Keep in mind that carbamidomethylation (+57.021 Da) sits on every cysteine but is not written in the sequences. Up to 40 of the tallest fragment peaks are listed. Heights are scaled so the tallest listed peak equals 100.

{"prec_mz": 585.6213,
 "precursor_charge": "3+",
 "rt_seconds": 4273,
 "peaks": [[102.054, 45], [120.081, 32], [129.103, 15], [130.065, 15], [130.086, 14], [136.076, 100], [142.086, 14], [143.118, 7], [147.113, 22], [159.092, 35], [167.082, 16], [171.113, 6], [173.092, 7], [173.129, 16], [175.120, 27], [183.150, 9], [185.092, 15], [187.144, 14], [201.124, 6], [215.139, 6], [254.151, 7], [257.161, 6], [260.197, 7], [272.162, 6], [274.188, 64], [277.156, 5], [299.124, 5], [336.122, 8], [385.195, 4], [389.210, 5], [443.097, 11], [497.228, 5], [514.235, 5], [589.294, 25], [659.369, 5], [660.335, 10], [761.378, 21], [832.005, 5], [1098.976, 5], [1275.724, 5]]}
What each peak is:
- 175.120: y1
- 274.188: y2
- 389.210: y3
- 589.294: y5
- 660.335: y6
- 761.378: y7
- 257.161: y2-NH3
- 514.235: b5-H2O
- 102.054: a1
- 143.118: internal GL-CO
- 171.113: internal GL
- 173.092: internal TA
- 187.144: internal LT-CO
- 215.139: internal LT
- 254.151: internal GLT-H2O
- 272.162: internal GLT
- 136.076: imm(Y)
- 159.092: imm(W)
First choice: EMGLTIWYTAAEDVR, strong, 90%
Chemical formula: C78H119N19O25S
Theoretical neutral mass: 1753.8345 Da
Precursor mass error: +4.3 ppm
Bonds covered: 6 of 14
Protein: Uncharacterized protein (FUT82_09835, A0A0B7GVI6)
Precursor neutral mass: 1753.842 Da
Order not fixed by the main ion series: E1-Y8, A11-E12

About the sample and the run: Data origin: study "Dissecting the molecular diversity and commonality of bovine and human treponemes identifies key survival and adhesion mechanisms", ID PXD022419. Proteins were cut into peptides with trypsin. The measurements were made on Q Exactive.